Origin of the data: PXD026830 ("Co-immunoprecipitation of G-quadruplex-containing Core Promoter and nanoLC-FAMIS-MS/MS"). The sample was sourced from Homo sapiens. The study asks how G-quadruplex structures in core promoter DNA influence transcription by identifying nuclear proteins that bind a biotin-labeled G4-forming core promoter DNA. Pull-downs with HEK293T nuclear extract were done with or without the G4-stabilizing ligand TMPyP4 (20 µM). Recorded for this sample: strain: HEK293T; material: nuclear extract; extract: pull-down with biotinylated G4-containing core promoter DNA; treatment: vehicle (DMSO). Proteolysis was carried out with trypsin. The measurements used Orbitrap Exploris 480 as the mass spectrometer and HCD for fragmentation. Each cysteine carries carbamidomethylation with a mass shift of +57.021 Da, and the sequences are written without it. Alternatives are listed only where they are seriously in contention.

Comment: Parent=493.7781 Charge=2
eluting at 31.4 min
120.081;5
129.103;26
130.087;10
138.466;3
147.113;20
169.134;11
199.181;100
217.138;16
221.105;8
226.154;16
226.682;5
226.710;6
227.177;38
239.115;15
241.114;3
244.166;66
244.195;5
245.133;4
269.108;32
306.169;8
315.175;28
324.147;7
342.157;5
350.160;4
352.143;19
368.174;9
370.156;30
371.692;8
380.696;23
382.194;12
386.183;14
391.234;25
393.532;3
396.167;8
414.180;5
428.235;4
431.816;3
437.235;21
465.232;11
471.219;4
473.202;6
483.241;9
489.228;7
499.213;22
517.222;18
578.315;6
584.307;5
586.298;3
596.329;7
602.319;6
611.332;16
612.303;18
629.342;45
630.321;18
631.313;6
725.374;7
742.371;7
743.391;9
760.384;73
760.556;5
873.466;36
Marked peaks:
147.113	y_1+ +K
244.166	y_2+ +P
391.234	y_3+ +F
629.342	y_5+ +HT
315.175	y_5++
760.384	y_6+ +M
380.696	y_6++
873.466	y_7+ +L
437.235	y_7++
227.177	b_2+ +IL
596.329	b_5+ +MHT
743.391	b_6+ +F
129.103	y_1-H2O+
130.087	y_1-NH3+
226.154	y_2-H2O+
611.332	y_5-H2O+
306.169	y_5-H2O++
742.371	y_6-H2O+
371.692	y_6-H2O++
428.235	y_7-H2O++
578.315	b_5-H2O+
725.374	b_6-H2O+
199.181	a_2+
217.138	LM-CO internal
221.105	HT-H2O internal
239.115	HT internal
241.114	MH-CO internal
245.133	LM internal
269.108	MH internal
352.143	MHT-H2O internal
368.174	HTF-H2O internal
370.156	MHT internal
382.194	LMH internal
386.183	HTF internal
483.241	LMHT internal
517.222	MHTF internal
120.081	imm(F)
Candidates: {"ILMHTFPK": "99%"}
Modifications: none
Elemental formula: C47H75N11O10S
Theoretical neutral mass: 985.5419 Da
Intensity explained: 82%
Cleavages seen: 6 of 7
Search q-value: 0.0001
Residues the ladder does not order: H4-T5